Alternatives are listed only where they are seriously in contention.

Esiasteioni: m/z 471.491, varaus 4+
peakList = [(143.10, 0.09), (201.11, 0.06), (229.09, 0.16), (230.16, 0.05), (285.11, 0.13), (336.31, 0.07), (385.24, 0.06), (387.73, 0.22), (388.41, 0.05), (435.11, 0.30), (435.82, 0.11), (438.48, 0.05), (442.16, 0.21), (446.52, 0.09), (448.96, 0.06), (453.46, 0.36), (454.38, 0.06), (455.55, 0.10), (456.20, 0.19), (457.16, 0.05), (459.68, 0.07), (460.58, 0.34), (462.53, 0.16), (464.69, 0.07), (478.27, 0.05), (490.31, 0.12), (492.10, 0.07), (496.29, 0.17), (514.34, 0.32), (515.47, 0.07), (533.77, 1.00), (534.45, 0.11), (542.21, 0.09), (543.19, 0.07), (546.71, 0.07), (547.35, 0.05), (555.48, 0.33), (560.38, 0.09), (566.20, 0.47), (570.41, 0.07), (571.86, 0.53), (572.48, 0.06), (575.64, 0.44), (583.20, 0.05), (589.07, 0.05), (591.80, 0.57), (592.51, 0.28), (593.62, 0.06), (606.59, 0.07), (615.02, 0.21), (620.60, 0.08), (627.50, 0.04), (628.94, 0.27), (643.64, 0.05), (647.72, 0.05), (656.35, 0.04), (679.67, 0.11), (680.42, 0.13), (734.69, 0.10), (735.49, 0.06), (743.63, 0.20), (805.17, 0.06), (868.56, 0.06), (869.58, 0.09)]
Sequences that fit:
1) [+57.0215]-LNLQAHPYDFIETHK (confidence 80%)
2) another sequence or form (confidence 20%)
Peaks accounted for: b2 = 285.11, y3 = 385.24, y6^2 = 387.73, y11^3 = 453.46, y4-H2O or y12^3 = 496.29, y4 = 514.34, y4 M+1 = 515.47, y13^3 = 533.77, b9^2 = 555.48, y14^3 = 571.86, y9^2 = 575.64, y5 = 627.50, b10^2 = 628.94, y11^2 = 679.67, y12^2 = 743.63

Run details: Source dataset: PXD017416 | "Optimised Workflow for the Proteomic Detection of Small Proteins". The biological material was derived from Bacillus subtilis subsp. subtilis str. 168. Recorded for this sample: strain: 168 trp+; material: cells; extract: trypsin digest; method: LTQ Orbitrap Elite, CID. Peptides were produced with trypsin as the protease. Peptide fragmentation: CID. Fragment masses are of low resolution, good to about 0.5 m/z.